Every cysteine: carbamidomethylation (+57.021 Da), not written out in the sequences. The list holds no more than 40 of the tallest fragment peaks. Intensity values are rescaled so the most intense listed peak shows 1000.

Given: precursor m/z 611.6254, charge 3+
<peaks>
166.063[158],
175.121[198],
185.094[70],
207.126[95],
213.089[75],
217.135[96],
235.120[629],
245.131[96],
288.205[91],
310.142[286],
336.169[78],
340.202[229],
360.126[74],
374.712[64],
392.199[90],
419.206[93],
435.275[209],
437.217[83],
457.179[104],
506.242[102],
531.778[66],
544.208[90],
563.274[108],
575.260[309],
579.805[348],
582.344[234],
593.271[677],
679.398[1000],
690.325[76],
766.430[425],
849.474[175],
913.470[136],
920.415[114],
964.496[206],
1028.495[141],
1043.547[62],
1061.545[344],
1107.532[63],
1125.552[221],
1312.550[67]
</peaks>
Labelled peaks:
ion	m/z
y(1) +R	175.121
y(2) +L	288.205
y(3) +F	435.275
y(4) +F	582.344
y(5) +P	679.398
y(5)++	340.202
y(6) +S	766.430
y(7) +M(+15.99)	913.470
y(8) +D	1028.495
y(9) +P	1125.552
y(9)++	563.274
b(2) +PH	235.120
b(3) +T	336.169
b(4) +T	437.217
b(9)	920.415
y(6)-H2O++	374.712
y(7)-CH4SO	849.474
y(8)-CH4SO	964.496
y(9)-CH4SO	1061.545
y(9)-H2O	1107.532
b(4)-H2O	419.206
b(5)-H2O	506.242
b(6)-H2O	593.271
b(7)-H2O	690.325
a(2)	207.126
internal SP	185.094
internal PD	213.089
internal PF-CO	217.135
internal PF	245.131
internal PPD	310.142
internal PDM(+15.99)	360.126
internal PFF	392.199
internal PPDM(+15.99)	457.179
internal PPDM(+15.99)S	544.208
Top candidate: PHTTSSPPDM(+15.99)SPFFLR
Estimated probability: 99%
Modified residues: oxidation on M10; Monoisotopic mass: 1831.8563 Da; Precursor mass error: -1.1 ppm; Backbone bonds with an ion: 12 of 15; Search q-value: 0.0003; Measured neutral mass: 1831.854 Da

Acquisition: Proteolysis: trypsin. Instrument used: Orbitrap Exploris 480. Fragmentation used: HCD.